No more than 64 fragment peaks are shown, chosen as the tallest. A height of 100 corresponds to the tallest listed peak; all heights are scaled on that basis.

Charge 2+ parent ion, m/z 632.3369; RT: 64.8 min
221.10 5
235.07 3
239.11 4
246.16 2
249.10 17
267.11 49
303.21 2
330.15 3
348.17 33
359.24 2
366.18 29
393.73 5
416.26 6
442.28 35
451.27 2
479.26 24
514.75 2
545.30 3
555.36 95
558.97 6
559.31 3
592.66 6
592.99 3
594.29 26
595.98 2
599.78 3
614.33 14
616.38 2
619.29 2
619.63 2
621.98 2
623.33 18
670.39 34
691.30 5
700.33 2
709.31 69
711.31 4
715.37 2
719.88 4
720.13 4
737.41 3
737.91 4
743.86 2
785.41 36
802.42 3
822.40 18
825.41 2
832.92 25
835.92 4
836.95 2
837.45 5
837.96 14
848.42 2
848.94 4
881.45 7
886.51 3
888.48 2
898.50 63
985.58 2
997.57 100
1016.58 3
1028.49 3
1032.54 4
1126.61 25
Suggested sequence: HQ[+0.9840]VIN[+0.9840]DLPLGR (confident)
Modifications: deamidation on Q2 and deamidation on N5 | Monoisotopic mass: 1262.6619 Da | Error: -2.1 ppm | Matched intensity: 79% | Stretches of unproven order: P8-L9, G10-R11
Labelled peaks:
a2 239.11
b2-H2O 249.10
b2 267.11
b3-H2O 348.17
b3 366.18
y4 442.28
a4 451.27
b4 479.26
y5 555.36
b5 594.29
precursor-H2O(2+) 623.33
y6 670.39
b6-H2O 691.30
b6 709.31
y7 785.41
b7 822.40
y8 898.50
y9 997.57
b9 1032.54
y10 1126.61

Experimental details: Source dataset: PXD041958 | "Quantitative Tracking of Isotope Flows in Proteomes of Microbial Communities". Recorded for this sample: organism: acid mine drainage microbial community; material: biofilm; time: time point 0; setting: laboratory bioreactor, 40 °C, aerobic. The protease here was trypsin. The spectra come from LTQ Orbitrap Velos, and fragmentation was by CID.